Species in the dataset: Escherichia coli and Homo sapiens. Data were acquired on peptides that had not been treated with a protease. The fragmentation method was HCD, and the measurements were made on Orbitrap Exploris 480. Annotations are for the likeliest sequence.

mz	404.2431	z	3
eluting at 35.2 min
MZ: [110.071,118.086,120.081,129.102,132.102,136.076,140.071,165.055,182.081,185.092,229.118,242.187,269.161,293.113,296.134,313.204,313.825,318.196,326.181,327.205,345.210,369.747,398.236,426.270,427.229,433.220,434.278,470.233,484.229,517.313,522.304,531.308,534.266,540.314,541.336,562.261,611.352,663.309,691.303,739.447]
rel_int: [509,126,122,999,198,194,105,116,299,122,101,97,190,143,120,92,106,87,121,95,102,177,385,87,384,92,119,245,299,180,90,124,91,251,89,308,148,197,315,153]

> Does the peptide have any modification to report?
None.

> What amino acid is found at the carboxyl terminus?
L/I, that is, leucine or isoleucine.

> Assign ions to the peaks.
110.071 (imm. H) | 132.102 (y1) | 269.161 (y2) | 296.134 (TGH internal) | 326.181 (y3) | 327.205 (b6-18^2+) | 398.236 (precursor-18^3+) | 427.229 (y4) | 434.278 (y8^2+) | 522.304 (y5-18) | 531.308 (b10-18^2+) | 540.314 (y5) | 541.336 (y10^2+) | 611.352 (y6) | 739.447 (y7)

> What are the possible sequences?
ETLKKALTGHL
ID confidence: confident
Other possibilities: -

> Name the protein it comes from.
Annexin A1 (ANXA1, P04083, Homo sapiens), residues 94 to 104.